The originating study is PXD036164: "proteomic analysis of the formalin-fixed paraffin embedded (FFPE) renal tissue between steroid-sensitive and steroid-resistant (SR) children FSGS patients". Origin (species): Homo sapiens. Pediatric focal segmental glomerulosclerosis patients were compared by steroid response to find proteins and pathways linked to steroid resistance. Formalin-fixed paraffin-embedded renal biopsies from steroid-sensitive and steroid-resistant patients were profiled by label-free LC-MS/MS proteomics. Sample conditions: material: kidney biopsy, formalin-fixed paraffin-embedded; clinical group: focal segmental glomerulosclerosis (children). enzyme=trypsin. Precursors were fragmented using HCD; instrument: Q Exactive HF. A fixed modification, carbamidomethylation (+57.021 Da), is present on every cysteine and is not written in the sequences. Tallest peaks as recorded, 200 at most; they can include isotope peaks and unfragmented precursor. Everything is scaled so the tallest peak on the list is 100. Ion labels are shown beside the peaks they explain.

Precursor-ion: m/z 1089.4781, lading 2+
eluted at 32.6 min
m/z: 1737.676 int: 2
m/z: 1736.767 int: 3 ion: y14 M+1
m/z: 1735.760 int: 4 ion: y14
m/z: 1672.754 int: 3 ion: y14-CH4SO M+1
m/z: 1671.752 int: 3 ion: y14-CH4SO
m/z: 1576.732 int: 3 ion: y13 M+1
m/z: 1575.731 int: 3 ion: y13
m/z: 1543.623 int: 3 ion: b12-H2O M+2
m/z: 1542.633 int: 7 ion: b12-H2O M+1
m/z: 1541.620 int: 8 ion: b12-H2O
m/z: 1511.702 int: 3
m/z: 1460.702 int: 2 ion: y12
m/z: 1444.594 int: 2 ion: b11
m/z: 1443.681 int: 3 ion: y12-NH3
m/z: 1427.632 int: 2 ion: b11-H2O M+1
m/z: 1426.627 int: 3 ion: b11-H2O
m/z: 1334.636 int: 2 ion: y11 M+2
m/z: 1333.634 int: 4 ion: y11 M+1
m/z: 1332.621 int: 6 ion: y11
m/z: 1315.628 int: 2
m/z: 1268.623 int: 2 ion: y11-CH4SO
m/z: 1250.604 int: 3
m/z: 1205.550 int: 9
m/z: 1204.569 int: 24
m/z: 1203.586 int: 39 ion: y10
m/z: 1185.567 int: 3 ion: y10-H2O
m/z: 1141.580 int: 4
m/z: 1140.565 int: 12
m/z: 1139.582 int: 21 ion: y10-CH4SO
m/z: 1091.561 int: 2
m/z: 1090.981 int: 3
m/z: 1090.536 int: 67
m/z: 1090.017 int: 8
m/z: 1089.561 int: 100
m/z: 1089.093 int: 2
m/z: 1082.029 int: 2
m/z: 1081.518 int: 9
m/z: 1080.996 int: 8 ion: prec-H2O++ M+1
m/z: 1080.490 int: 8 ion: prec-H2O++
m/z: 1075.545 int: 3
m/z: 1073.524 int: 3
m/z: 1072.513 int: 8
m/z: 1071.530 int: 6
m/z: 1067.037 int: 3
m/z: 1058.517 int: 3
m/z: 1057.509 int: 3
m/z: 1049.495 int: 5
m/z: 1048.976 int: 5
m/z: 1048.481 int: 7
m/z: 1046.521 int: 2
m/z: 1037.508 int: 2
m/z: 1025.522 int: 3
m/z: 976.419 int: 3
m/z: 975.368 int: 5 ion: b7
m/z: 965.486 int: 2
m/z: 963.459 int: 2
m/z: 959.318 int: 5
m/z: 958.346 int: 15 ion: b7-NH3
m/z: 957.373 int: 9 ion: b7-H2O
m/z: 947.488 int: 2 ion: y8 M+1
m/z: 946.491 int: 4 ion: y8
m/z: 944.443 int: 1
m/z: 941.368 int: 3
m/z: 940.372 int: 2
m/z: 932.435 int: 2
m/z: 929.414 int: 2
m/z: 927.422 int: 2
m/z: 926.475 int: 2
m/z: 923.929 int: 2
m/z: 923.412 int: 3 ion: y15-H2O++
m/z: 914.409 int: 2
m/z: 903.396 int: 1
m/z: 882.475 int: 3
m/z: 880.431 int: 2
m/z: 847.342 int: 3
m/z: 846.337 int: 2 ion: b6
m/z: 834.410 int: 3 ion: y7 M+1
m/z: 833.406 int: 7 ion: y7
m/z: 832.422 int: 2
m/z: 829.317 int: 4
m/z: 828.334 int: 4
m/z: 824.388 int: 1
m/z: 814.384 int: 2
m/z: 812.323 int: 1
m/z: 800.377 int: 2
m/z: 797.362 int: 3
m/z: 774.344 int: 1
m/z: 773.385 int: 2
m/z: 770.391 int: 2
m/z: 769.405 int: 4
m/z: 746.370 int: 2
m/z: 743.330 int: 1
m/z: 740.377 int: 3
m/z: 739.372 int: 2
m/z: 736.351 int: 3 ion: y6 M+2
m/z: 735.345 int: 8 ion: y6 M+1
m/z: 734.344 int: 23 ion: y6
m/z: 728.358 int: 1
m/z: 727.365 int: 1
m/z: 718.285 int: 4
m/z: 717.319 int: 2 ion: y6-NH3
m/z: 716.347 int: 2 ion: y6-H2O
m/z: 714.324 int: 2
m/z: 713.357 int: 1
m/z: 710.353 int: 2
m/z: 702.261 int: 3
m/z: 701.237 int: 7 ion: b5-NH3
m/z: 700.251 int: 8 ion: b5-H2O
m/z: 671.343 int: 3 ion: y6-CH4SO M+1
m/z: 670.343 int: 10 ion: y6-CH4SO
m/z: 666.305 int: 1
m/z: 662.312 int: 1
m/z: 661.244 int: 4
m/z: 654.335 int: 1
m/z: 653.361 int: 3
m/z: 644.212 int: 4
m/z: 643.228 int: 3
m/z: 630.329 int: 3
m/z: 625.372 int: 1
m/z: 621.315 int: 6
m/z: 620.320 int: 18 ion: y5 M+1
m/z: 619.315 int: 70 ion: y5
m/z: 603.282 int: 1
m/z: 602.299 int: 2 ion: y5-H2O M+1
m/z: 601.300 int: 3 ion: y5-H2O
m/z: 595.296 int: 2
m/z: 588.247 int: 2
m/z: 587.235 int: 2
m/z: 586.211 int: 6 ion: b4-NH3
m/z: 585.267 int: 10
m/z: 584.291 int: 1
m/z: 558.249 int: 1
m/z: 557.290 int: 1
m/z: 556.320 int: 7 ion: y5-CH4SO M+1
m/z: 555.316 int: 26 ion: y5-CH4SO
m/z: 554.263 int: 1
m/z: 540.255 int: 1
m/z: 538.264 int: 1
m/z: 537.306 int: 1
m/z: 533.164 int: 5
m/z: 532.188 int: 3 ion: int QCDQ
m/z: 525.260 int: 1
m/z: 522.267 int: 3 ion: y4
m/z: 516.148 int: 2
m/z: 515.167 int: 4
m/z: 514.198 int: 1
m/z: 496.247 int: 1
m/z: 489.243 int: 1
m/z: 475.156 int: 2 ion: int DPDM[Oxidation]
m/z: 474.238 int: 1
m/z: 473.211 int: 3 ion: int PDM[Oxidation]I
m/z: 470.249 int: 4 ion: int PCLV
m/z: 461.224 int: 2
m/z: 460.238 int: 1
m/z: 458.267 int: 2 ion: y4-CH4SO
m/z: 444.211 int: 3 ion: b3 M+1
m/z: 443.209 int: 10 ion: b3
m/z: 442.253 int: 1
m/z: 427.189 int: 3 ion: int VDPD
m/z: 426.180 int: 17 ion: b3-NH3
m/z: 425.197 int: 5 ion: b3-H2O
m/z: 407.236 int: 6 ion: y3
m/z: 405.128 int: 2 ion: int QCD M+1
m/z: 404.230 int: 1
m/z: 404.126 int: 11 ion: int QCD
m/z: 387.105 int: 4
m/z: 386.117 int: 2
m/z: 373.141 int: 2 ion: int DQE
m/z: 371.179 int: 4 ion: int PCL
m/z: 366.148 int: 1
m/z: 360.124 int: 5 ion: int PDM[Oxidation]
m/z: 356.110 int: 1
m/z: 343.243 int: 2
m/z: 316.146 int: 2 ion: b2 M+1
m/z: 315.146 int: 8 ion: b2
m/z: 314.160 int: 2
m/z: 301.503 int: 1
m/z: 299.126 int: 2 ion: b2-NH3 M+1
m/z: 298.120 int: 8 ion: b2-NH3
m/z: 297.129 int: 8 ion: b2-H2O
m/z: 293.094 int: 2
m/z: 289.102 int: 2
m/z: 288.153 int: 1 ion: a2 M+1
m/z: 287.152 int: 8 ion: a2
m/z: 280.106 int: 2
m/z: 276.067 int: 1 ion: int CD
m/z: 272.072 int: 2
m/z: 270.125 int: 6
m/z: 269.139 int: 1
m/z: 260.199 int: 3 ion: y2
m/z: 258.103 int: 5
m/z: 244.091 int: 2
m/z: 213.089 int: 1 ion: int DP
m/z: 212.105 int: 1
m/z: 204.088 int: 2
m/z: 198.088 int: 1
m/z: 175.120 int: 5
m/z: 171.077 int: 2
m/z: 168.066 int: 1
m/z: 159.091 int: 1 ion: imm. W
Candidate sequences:
1) QWQCDQEPCLVDPDM[Oxidation]IK (prob. 99%)
Precursor mass error: +8.7 ppm
Intensity explained: 50%
Bond coverage: 13 of 16
Protein: Tubulointerstitial nephritis antigen-like (TINAGL1, Q9GZM7)
Location: 132-148
Species: Homo sapiens
Observed mass: 2176.942 Da